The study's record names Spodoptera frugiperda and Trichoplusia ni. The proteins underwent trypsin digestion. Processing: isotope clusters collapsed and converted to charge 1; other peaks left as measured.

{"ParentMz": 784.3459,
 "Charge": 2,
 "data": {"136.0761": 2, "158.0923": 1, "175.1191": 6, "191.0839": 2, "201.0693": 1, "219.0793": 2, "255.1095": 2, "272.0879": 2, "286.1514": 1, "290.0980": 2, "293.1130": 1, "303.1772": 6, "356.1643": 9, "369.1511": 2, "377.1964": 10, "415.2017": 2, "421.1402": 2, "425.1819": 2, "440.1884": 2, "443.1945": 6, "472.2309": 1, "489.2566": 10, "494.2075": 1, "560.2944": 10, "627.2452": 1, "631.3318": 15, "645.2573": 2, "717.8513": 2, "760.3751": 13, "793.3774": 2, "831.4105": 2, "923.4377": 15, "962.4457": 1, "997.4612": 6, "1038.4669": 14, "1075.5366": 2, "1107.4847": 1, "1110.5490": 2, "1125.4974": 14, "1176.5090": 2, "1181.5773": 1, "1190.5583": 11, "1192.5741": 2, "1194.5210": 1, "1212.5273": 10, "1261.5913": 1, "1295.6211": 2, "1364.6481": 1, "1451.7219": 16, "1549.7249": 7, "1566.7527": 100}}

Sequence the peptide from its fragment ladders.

Taking the precursor at m/z 784.3459 with its charge of 2+, we get a neutral mass of 1566.677 Da.

In the y series, reading runs from the C-terminus and begins at water plus a proton (19.018):
y1 175.1191: +156.1013 = R
y2 303.1772: +128.0581 = Q
y3 489.2566: +186.0794 = W
y4 560.2944: +71.0378 = A
y5 631.3318: +71.0374 = A
y6 760.3751: +129.0433 = E
y7 923.4377: +163.0626 = Y
y8 1038.4669: +115.0292 = D
y9 1125.4974: +87.0305 = S
y10 1212.5273: +87.0299 = S
Whole peptide (MH+) minus the last y ion: 355.16 = an unresolved gap

The b series goes from the N-terminus, and its starting value is a proton (1.007):
b? 356.1643: +355.1570 = an unresolved gap
b? 443.1945: +87.0302 = S
b? 645.2573: +202.0628 = a gap, perhaps A + M, or D + S

Sequence with mass gaps: [355.1570]SSDYEAAWQR.

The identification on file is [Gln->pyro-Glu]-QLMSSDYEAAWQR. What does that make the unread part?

355.1570 = [Gln->pyro-Glu]-QLM (calculated 355.157)
Peptide mass: 1566.677 Da (calculated).

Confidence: near certain, 99%
Ions assigned: y1 175.12, y2 303.18, y3 489.26, y4 560.29, y5 631.33, y6 760.38, y7 923.44, y8 1038.47, y9 1125.50, y10 1212.53, b3 356.16, b4 443.19, b6 645.26, y1-NH3 158.09, y2-NH3 286.15, y3-NH3 472.23, y9-H2O 1107.48, y10-H2O 1194.52, b4-H2O 425.18, b6-H2O 627.25, a4 415.20, int MS-CO 191.08, int MS-H2O 201.07, int MS 219.08, int SSD-H2O 272.09, int SSD 290.10, int YE 293.11, int MSSD 421.14, Imm-Y 136.08